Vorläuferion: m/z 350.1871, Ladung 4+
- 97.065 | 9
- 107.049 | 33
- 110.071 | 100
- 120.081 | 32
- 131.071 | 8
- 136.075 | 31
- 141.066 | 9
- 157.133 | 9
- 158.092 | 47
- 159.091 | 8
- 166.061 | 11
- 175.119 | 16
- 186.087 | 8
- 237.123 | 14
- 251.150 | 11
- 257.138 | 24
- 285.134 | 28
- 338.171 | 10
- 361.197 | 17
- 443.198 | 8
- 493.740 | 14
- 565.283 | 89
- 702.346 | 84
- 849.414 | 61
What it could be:
- LNAIHFHGFWR (firm, 99%)
Molecular formula: C68H92N20O13 | Calculated mass: 1396.7153 Da | Share of listed intensity explained: 79% | Cleavages seen: 6 of 10 | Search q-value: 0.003 | Cleavage: one end was not made by the enzyme | Order not fixed by the main ion series: L1-I4, G8-F9
Annotation:
- 97.065 | 9 (?)
- 107.049 | 33 (?)
- 110.071 | 100 (immonium H)
- 120.081 | 32 (immonium F)
- 131.071 | 8 (?)
- 136.075 | 31 (?)
- 141.066 | 9 (?)
- 157.133 | 9 (?)
- 158.092 | 47 (y1-NH3+)
- 159.091 | 8 (immonium W)
- 166.061 | 11 (?)
- 175.119 | 16 (y1+)
- 186.087 | 8 (int(NA))
- 237.123 | 14 (?)
- 251.150 | 11 (int(IH))
- 257.138 | 24 (int(HF-CO))
- 285.134 | 28 (int(HF))
- 338.171 | 10 (?)
- 361.197 | 17 (y2+)
- 443.198 | 8 (?)
- 493.740 | 14 (y7++)
- 565.283 | 89 (y4+)
- 702.346 | 84 (y5+)
- 849.414 | 61 (y6+)

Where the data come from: Proteolysis was carried out with trypsin. Acquisition instrument: Q Exactive Plus.